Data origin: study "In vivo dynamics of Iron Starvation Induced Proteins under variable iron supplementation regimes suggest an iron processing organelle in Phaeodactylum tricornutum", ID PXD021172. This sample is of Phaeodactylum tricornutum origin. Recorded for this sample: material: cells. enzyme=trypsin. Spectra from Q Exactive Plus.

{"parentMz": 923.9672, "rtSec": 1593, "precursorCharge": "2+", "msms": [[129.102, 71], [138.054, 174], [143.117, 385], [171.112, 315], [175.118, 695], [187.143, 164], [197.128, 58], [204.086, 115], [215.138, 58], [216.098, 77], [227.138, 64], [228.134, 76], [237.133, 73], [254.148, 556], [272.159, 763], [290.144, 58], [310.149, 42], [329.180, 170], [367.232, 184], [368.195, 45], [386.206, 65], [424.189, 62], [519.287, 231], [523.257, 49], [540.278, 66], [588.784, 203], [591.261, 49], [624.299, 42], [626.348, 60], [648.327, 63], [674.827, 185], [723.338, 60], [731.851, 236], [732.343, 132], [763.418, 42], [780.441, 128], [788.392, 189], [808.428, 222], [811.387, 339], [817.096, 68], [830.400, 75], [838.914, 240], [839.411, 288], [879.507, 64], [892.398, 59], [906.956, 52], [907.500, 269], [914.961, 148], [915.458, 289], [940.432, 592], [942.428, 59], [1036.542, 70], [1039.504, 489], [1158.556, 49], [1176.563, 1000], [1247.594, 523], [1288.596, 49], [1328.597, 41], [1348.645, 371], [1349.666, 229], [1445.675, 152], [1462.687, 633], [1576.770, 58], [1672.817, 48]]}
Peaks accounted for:
* 175.118 = y1+
* 290.144 = y2+
* 519.287 = y4+
* 648.327 = y5+
* 811.387 = y6+
* 940.432 = y7+
* 1039.504 = y8+
* 1176.563 = y9+
* 588.784 = y9++
* 1247.594 = y10+
* 624.299 = y10++
* 1348.645 = y11+
* 674.827 = y11++
* 1462.687 = y12+
* 731.851 = y12++
* 788.392 = y13++
* 838.914 = y14++
* 171.112 = b2+
* 272.159 = b3+
* 808.428 = b8+
* 907.500 = b9+
* 1036.542 = b10+
* 1672.817 = b15+
* 1158.556 = y9-H2O+
* 1445.675 = y12-NH3+
* 723.338 = y12-NH3++
* 830.400 = y14-NH3++
* 254.148 = b3-H2O+
* 367.232 = b4-H2O+
* 143.117 = a2+
* 879.507 = a9+
* 914.961 = prec-H2O++
* 915.458 = prec-NH3++
* 187.143 = internal IT-CO
* 197.128 = internal IT-H2O
* 215.138 = internal IT
* 216.098 = internal NT
* 228.134 = internal IN
* 237.133 = internal HV
* 310.149 = internal TAH
* 329.180 = internal TIN
* 839.411 = y14++ isotope
Sequence: GITINTAHVEYETKDR, 0.99
Mods: none
Molecular formula: C79H127N23O28
Error: -1.2 ppm
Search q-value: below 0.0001
Protein: Elongation factor Tu, chloroplastic (tufA, A0T0K6)
Position in protein: 60-75
Precursor neutral mass: 1845.920 Da